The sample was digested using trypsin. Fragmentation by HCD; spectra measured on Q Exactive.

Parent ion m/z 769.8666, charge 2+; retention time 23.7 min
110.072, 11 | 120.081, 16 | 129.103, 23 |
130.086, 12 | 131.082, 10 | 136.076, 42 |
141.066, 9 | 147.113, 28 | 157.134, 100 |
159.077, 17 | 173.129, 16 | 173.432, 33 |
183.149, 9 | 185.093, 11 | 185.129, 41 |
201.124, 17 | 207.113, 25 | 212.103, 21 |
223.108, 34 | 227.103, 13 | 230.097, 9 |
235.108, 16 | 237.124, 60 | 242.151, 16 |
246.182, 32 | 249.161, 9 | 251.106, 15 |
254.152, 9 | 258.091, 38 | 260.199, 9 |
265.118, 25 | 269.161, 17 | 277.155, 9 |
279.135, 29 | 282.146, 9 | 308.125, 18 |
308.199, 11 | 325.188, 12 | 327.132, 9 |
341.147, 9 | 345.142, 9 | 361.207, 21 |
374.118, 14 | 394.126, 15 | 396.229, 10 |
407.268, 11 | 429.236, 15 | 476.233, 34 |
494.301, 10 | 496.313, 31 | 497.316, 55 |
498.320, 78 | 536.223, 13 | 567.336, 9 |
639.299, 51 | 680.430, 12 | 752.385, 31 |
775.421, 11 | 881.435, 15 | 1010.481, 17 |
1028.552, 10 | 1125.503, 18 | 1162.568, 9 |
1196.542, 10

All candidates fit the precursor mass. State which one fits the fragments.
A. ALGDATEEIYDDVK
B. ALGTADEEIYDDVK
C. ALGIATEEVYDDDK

B - ALGTADEEIYDDVK. Series b and y, matched ions: 10 for A, 12 for B and 4 for C.

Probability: 0.99
Assigned peaks:
157.134  a2
639.299  y5
136.076  immonium Y
185.129  b2
476.233  y4
246.182  y2
752.385  y6
147.113  y1
129.103  y1-H2O
361.207  y3
1125.503  y9
1010.481  y8
242.151  b3
881.435  y7
394.126  int(YDD)
374.118  int(DEE)
325.188  b4-H2O
130.086  y1-NH3
1196.542  y10
396.229  b5-H2O
345.142  int(GTAD)